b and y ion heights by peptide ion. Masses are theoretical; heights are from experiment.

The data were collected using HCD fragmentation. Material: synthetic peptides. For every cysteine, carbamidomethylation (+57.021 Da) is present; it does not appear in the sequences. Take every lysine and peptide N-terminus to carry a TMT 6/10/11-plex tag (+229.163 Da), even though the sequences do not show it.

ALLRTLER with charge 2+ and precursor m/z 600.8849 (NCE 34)
[175.1190 1000](y_1) [301.2073 260](b_1) [304.1616 30](y_2)
[342.2419 70](b_4²⁺) [392.7657 40](b_5²⁺) [414.2914 260](b_2)
[417.2456 40](y_3) [449.3078 70](b_6²⁺) [450.7849 20](y_7²⁺)
[513.8291 280](b_7²⁺) [518.2933 100](y_4) [527.3754 190](b_3)
[683.4766 60](b_4) [784.5242 20](b_5) [787.4785 10](y_6)
[897.6083 40](b_6) [900.5625 30](y_7) [1026.6509 500](b_7)

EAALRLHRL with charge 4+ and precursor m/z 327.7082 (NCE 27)
[213.1346 10](y_3²⁺) [269.8486 30](y_6³⁺) [288.2030 60](y_2)
[293.5276 60](y_7³⁺) [317.2066 20](y_8³⁺) [347.7272 570](y_5²⁺)
[359.2128 670](b_1) [385.7397 60](b_5²⁺) [392.9103 10](b_8³⁺)
[404.2692 1000](y_6²⁺) [425.2619 100](y_3) [430.2499 400](b_2)
[439.7878 830](y_7²⁺) [475.3063 160](y_8²⁺) [501.2870 40](b_3)
[538.3460 90](y_4)

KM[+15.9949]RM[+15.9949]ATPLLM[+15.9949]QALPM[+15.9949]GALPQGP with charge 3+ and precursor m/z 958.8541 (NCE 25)
[116.0706 20](y_1) [173.0921 50](y_2) [301.1506 30](y_3)
[398.2034 1000](y_4) [511.2875 70](y_5) [605.3461 20](b_6²⁺)
[710.4144 10](b_8²⁺) [766.9565 20](b_9²⁺) [840.4742 10](b_10²⁺)
[883.4342 110](y_9) [904.5035 20](b_11²⁺) [940.0220 60](b_12²⁺)
[996.5641 410](b_13²⁺) [1118.6082 40](b_15²⁺) [1147.1189 10](b_16²⁺)
[1182.6375 140](b_17²⁺) [1239.1794 830](b_18²⁺) [1351.7351 30](b_20²⁺)
[1380.2458 10](b_21²⁺)

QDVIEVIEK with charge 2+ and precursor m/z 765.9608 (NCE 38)
[358.2288 260](b_1) [359.2390 40](y_4²⁺) [376.2757 440](y_1)
[473.2557 1000](b_2) [505.3183 280](y_2) [572.3242 390](b_3)
[618.4024 220](y_3) [685.4082 220](b_4) [717.4708 140](y_4)
[814.4508 370](b_5) [846.5134 110](y_5) [913.5192 180](b_6)
[959.5975 80](y_6) [1026.6033 60](b_7) [1058.6659 50](y_7)
[1155.6459 50](b_8) [1173.6929 40](y_8)

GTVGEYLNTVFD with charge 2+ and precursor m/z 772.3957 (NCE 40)
[281.1132 150](y_2) [287.1917 30](b_1) [388.2393 120](b_2)
[487.3078 170](b_3) [544.3292 140](b_4) [673.3718 1000](b_5)
[836.4351 850](b_6) [949.5192 270](b_7) [1063.5621 120](b_8)
[1164.6099 20](b_9)

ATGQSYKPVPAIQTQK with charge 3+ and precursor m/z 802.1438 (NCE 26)
[301.2073 50](b_1) [376.2757 80](y_1) [402.2550 20](b_2)
[459.2765 10](b_3) [504.3343 50](y_2) [507.8109 120](y_7²⁺)
[587.3350 20](b_4) [597.8478 620](b_7²⁺) [605.3820 110](y_3)
[605.8715 20](y_9²⁺) [646.3741 40](b_8²⁺) [674.3671 30](b_5)
[695.9084 1000](b_9²⁺) [733.4406 130](y_4) [744.4348 20](b_10²⁺)
[779.9533 140](b_11²⁺) [784.5004 70](y_10²⁺) [836.4954 190](b_12²⁺)
[837.4304 20](b_6) [846.5247 60](y_5) [866.0321 40](y_11²⁺)
[900.5247 120](b_13²⁺) [909.5481 50](y_12²⁺) [917.5618 20](y_6)
[951.0485 50](b_14²⁺) [973.5774 20](y_13²⁺) [1002.0881 50](y_14²⁺)
[1014.6145 480](y_7) [1015.0778 50](b_15²⁺) [1052.6119 90](y_15²⁺)
[1113.6830 20](y_8) [1194.6884 30](b_7) [1210.7357 210](y_9)
[1390.8094 50](b_9)

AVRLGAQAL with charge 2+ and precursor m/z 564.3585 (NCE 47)
[132.1019 844](y_1) [203.1390 267](y_2) [301.2073 1000](b_1)
[331.1976 44](y_3) [363.7448 156](b_5²⁺) [400.2757 867](b_2)
[463.2927 311](b_7²⁺) [498.8112 44](b_8²⁺) [556.3768 67](b_3)
[726.4824 89](b_5) [728.4413 89](y_7) [797.5195 222](b_6)
[827.5098 89](y_8) [925.5781 67](b_7)

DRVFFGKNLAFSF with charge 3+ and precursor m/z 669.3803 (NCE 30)
[166.0863 596](y_1) [251.1528 231](b_2²⁺) [253.1183 1000](y_2)
[300.6870 58](b_3²⁺) [345.1971 173](b_1) [374.2212 96](b_4²⁺)
[400.1867 154](y_3) [447.7554 77](b_5²⁺) [476.2661 38](b_6²⁺)
[501.2982 19](b_2) [600.3667 58](b_3) [654.8951 96](b_7²⁺)
[711.9165 250](b_8²⁺) [747.4351 38](b_4) [768.4586 346](b_9²⁺)
[803.9771 846](b_10²⁺) [831.4719 135](y_12²⁺) [877.5114 423](b_11²⁺)
[921.0273 96](b_12²⁺) [1112.6301 38](y_8)

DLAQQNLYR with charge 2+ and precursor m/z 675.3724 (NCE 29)
[175.1190 910](y_1) [338.1823 160](y_2) [345.1971 1000](b_1)
[451.2664 80](y_3) [458.2812 400](b_2) [529.3184 550](b_3)
[565.3093 100](y_4) [657.3769 450](b_4) [693.3679 110](y_5)
[785.4355 200](b_5) [821.4265 100](y_6) [892.4636 200](y_7)
[899.4784 310](b_6) [1005.5476 350](y_8) [1012.5625 200](b_7)
[1175.6259 120](b_8)

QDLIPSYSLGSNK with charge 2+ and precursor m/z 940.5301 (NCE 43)
[358.2288 110](b_1) [376.2757 80](y_1) [473.2557 1000](b_2)
[490.3187 50](y_2) [577.3507 40](y_3) [586.3398 310](b_3)
[634.3721 80](y_4) [699.4238 70](b_4) [747.4562 30](y_5)
[834.4882 20](y_6) [1181.6364 30](y_9)